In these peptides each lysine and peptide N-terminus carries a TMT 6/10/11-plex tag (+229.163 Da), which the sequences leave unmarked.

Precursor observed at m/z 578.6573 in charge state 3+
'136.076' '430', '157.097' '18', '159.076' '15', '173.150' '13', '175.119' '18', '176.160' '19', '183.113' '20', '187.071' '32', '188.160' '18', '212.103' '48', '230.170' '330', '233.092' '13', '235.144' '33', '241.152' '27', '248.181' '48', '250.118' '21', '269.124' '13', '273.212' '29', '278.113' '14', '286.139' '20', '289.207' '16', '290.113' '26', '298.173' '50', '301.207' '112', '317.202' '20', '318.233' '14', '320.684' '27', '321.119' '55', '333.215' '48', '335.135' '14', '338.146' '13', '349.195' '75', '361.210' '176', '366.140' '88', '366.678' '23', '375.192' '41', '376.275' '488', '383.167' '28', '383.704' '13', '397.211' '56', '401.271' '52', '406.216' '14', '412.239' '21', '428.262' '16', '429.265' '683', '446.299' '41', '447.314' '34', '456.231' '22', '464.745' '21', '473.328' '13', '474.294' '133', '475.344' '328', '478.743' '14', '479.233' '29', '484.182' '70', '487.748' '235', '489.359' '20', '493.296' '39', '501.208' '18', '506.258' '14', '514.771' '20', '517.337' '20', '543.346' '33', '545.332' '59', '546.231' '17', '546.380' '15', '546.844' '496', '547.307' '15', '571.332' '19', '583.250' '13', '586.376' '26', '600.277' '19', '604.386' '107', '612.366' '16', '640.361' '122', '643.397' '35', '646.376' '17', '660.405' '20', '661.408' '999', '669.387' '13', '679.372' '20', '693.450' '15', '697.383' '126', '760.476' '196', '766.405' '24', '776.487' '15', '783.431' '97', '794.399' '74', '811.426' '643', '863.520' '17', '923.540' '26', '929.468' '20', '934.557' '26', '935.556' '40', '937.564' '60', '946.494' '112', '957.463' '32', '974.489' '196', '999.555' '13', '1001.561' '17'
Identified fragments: {"136.076": "imm Y", "157.097": "VG internal", "159.076": "GE-CO internal", "187.071": "GE internal", "212.103": "PN internal", "230.170": "intact tag", "250.118": "NY-CO internal", "269.124": "PNG internal", "273.212": "a1", "278.113": "NY internal", "286.139": "VGE internal", "301.207": "b1", "335.135": "GNY internal", "376.275": "y1", "383.167": "PNGN internal", "401.271": "a2", "412.239": "b2-NH3", "429.265": "b2", "475.344": "y2", "546.231": "PNGNY internal", "586.376": "y3-H2O", "604.386": "y3", "612.366": "a4", "640.361": "b4", "643.397": "y4-H2O", "661.408": "y4", "669.387": "a5", "679.372": "b5-H2O", "697.383": "b5", "760.476": "y5", "783.431": "a6", "794.399": "b6-NH3", "811.426": "b6", "923.540": "y6", "946.494": "a7", "957.463": "b7-NH3", "974.489": "b7"}
Ranked matches: {"AQPNGNYVGEVK": "99%"}
PTMs: only the fixed ones
Calculated monoisotopic mass: 1732.9514 Da
Share of listed intensity explained: 67%
Protein: WW domain binding protein 2, isoform E (Wbp2, Q9VU19)

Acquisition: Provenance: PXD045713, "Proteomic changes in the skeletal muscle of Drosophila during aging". Sample from Drosophila melanogaster. Sample details: run type: fraction series; strain: w1118; material: thorax (skeletal muscle), male; mixed conditions: age 1 week and 8 weeks; fraction: 12. Protein cleavage by trypsin. Acquired on Orbitrap Fusion with HCD.